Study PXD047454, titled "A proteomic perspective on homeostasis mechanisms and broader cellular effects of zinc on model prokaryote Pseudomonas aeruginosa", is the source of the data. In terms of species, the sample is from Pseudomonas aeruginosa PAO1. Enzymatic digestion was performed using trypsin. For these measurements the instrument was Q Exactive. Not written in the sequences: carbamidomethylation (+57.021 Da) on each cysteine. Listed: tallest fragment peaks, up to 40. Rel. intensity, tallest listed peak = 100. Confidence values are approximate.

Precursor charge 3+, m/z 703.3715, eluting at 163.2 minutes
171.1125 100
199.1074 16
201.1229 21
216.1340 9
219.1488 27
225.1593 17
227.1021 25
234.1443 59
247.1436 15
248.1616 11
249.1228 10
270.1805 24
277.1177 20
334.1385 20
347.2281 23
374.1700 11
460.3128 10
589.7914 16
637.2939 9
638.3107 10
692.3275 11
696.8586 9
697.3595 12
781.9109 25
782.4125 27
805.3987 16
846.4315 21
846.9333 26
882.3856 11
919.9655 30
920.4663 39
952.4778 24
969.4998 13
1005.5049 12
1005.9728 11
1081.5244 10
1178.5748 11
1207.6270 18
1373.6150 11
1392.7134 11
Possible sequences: {"VAVFEGLNAGDKDFNALISK": "highly likely"}
Chemical formula: C95H150N24O30 | Share of listed intensity explained: 71% | Cleavages seen: 9 of 19 | Protein match: Leucine-, isoleucine-, valine-, threonine-, and alanine-binding protein (braC, P21175) | Measured neutral mass: 2107.093 Da | Order not shown by the fragments: V1-A2, G6-L7, N8-A9, G10-A16, S19-K20
Peak assignments:
234.1443	y2+
347.2281	y3+
460.3128	y4+
1207.6270	y11+
1392.7134	y13+
696.8586	y13++
781.9109	y15++
846.4315	y16++
919.9655	y17++
969.4998	y18++
171.1125	b2+
270.1805	b3+
216.1340	y2-H2O+
201.1229	internal IS
219.1488	internal VF-CO
247.1436	internal VF
249.1228	internal FE-CO
277.1177	internal FE
334.1385	internal FEG
697.3595	y13++ iso1
782.4125	y15++ iso1
846.9333	y16++ iso1
920.4663	y17++ iso1
Likely co-fragmented peptide: DLPEFIEVDMAK [z=2] - y6+ 692.3275, y8+ 952.4778, y9+ 1081.5244, y10+ 1178.5748